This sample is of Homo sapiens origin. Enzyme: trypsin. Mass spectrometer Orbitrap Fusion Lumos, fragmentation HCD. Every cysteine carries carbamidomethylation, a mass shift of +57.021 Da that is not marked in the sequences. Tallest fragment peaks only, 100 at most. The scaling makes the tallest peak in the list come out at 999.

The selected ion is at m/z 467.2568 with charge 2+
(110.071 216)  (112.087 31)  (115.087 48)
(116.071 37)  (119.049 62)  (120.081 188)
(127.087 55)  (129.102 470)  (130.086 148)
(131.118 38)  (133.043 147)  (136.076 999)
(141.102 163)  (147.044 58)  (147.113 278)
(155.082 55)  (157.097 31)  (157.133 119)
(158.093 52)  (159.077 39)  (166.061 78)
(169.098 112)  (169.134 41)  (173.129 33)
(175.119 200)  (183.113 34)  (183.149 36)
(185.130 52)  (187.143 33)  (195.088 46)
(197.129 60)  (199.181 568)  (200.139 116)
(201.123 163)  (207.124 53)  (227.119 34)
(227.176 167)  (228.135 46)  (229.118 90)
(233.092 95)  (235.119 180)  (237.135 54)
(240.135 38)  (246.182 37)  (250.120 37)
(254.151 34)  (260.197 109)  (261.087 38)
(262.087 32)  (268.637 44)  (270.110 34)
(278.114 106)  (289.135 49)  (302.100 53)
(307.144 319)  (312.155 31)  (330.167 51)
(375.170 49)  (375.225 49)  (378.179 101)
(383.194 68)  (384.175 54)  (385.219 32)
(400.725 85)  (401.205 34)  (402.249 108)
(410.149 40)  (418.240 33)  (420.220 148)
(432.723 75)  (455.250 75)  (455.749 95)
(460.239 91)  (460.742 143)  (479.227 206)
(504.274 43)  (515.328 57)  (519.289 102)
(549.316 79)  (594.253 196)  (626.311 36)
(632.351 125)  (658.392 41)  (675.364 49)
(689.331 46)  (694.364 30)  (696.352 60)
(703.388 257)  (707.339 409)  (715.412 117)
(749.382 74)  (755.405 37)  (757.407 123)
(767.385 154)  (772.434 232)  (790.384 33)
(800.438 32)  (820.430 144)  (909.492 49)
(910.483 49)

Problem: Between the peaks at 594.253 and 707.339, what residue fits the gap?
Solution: The gap is 113.086, which matches leucine or isoleucine (L/I), residue mass 113.084.

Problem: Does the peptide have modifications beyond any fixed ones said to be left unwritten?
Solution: No reportable modification.

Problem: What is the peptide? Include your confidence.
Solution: ILLDTACK
Assignment confidence: high, 99%

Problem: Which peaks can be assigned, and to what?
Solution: 199.181 -> a_2, 129.102 -> y_1-18, 707.339 -> y_6, 307.144 -> y_2, 147.113 -> y_1, 479.227 -> y_4, 594.253 -> y_5, 227.176 -> b_2, 130.086 -> y_1-17, 133.043 -> imm. C(cam), 820.430 -> y_7, 378.179 -> y_3, 330.167 -> int. LDT, 289.135 -> y_2-18, 689.331 -> y_6-18, 401.205 -> int. LDTA, 312.155 -> int. LDT-18
Likely also present: YNIPHGPVVGSTR, 3+, precursor 466.25. Ions: 175.119 -> y_1, 278.114 -> b_2, 420.220 -> y_4, 519.289 -> y_5, 715.412 -> y_7, 772.434 -> y_8, 909.492 -> y_9